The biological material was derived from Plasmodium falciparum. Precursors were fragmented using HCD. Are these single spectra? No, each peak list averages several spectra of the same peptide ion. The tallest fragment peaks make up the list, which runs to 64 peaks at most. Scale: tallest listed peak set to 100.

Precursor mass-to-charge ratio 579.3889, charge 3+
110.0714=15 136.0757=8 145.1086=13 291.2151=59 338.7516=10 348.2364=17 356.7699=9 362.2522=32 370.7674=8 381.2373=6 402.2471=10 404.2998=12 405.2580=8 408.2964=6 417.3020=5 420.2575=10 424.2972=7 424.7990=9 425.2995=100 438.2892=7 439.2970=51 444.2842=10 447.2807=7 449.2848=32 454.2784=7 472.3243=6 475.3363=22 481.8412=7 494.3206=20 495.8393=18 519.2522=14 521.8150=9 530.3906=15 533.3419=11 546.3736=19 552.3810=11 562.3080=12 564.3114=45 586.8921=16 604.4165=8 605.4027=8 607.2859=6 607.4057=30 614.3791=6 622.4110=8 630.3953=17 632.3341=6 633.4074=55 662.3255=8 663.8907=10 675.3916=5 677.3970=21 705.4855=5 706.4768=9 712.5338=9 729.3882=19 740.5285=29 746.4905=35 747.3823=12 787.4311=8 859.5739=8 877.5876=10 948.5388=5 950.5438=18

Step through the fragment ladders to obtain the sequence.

Precursor neutral mass is 1735.145 Da (m/z 579.3889, charge state 3+).

In the y series, reading runs from the C-terminus and begins at water plus a proton (19.018):
y1 291.2151: +272.1973 = K(+144.10)
y2 362.2522: +71.0371 = A
y3 475.3363: +113.0841 = L/I
y4 546.3736: +71.0373 = A
y5 633.4074: +87.0338 = S
y6 746.4905: +113.0831 = L/I
y7 859.5739: +113.0834 = L/I
Spacing between the final y ion and MH+: 876.58 = a gap (residues unknown)

b-ion ladder, read starting at the N-terminus, from a single proton (1.007):
b2 530.3906: +529.3833 = a gap (could be K(+144.10) + L/I, after taking off the terminal +144.10, in either order)
b4 740.5285: +210.1379 = a gap (could be L/I + P, in either order)
b5 877.5876: +137.0591 = H

Putting the steps together: (529.3833 Da)(210.1379 Da)HLLSALAK(+144.10). This is not a full sequence. L stands for leucine or isoleucine, which have the same mass.

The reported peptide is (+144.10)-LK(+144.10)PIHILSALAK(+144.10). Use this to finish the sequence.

529.3833: (+144.10)-LK(+144.10), 529.383 by calculation
210.1379: PI, 210.137 by calculation
Whole peptide: calculated 1735.145 Da, measured 1735.145.

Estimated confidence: 99%
Identified fragments:
291.22 → y1
362.25 → y2
475.34 → y3
546.37 → y4
633.41 → y5
746.49 → y6
859.57 → y7
530.39 → b2
740.53 → b4
370.77 → b4 2+
877.59 → b5
439.30 → b5 2+
495.84 → b6 2+
552.38 → b7 2+
586.89 → b8-H2O 2+
622.41 → b9-H2O 2+
712.53 → a4
110.07 → Imm-H
145.11 → whole tag